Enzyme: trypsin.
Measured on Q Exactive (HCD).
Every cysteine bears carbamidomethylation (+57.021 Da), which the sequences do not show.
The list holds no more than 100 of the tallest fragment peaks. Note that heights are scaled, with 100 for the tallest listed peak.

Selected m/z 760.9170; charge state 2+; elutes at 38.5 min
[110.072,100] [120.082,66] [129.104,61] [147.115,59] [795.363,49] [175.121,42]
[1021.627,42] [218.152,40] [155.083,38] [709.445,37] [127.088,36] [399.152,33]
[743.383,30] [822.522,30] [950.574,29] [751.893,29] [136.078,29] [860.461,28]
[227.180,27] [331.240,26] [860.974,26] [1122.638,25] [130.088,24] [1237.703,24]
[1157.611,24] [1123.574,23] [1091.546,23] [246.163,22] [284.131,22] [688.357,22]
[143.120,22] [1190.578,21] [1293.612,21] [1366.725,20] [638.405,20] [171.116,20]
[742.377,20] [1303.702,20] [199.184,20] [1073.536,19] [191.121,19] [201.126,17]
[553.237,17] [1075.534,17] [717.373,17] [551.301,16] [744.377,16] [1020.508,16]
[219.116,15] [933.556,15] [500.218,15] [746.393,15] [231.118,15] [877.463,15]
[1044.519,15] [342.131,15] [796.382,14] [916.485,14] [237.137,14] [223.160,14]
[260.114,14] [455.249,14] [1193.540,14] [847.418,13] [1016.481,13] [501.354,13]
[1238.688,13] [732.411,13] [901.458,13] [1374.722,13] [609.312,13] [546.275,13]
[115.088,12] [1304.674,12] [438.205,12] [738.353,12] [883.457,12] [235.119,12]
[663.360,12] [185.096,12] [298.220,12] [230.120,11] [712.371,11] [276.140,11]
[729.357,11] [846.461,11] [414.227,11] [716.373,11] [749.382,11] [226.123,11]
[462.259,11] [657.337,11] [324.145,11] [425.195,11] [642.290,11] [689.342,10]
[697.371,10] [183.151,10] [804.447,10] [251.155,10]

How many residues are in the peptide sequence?
15 residues long.

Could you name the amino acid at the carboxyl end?
Lysine, written K.

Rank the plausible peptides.
- GPEDTAQLAHAVLAK (confidence 99%)

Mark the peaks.
147.12 y1 | 218.15 y2 | 331.24 y3 | 501.35 y5 | 638.41 y6 | 709.45 y7 | 822.52 y8 | 950.57 y9 | 1021.63 y10 | 1237.70 y12 | 1366.73 y13 | 732.41 y14²⁺ | 155.08 b2 | 284.13 b3 | 399.15 b4 | 546.28 b11²⁺ | 1190.58 b12 | 1303.70 b13 | 1374.72 b14 | 129.10 y1-H2O | 130.09 y1-NH3 | 201.13 y2-NH3 | 933.56 y9-NH3 | 553.24 b6-H2O | 795.36 b8-NH3 | 127.09 a2 | 751.89 p-H2O²⁺ | 342.13 PED internal | 110.07 Imm-H

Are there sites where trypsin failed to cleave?
No missed cleavages.

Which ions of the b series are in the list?
b2, b3, b4, b11, b12, b13 and b14.

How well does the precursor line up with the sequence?
Error +13.1 ppm vs. calculated m/z 760.9070.

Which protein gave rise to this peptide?
Syntaxin-binding protein 2 (STXBP2, Q15833), residues 194 to 208.